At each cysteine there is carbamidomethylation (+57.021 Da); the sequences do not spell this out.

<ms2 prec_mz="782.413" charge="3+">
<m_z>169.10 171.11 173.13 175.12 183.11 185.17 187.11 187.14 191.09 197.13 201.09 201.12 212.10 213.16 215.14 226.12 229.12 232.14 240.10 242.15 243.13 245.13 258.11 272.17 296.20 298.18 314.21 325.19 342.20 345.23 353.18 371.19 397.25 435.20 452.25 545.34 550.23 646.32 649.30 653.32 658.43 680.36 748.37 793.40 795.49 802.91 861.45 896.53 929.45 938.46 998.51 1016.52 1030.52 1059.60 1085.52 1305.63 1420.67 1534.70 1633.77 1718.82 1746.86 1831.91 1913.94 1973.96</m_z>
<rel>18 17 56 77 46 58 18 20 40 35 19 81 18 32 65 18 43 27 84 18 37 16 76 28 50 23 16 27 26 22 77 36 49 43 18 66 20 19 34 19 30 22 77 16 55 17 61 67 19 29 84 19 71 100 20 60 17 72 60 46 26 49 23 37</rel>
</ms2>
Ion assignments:
- 175.12: y1
- 232.14: y2
- 345.23: y3
- 545.34: y5
- 658.43: y6
- 795.49: y7
- 896.53: y8
- 1059.60: y9
- 680.36: y11^2+
- 1718.82: y14
- 1831.91: y15
- 201.12: b2
- 314.21: b3
- 793.40: y13-18^2+
- 1913.94: y16-17
- 183.11: b2-18
- 296.20: b3-18
- 397.25: b4-18
- 173.13: a2
Best candidate: VTLTVLDEDNWYTHISIIGR
Reliability: near certain
Modified residues: none
Molecular formula: C106H165N27O33
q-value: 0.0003
Species: Streptomyces rimosus
Order not shown by the fragments: V1-T2, T4-V5, D7-D9, N10-W11, S16-I17

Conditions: The sample is from Streptomyces rimosus subsp. rimosus. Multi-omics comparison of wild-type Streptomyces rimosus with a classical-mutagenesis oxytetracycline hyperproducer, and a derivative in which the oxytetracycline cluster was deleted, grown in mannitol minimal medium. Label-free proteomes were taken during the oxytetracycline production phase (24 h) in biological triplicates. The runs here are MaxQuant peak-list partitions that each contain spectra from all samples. Recorded for this sample: material: cells. Proteolytic enzyme: trypsin. MS/MS acquired on Q Exactive HF. Fragment m/z values are singly charged equivalents where a charge could be assigned, and as recorded otherwise.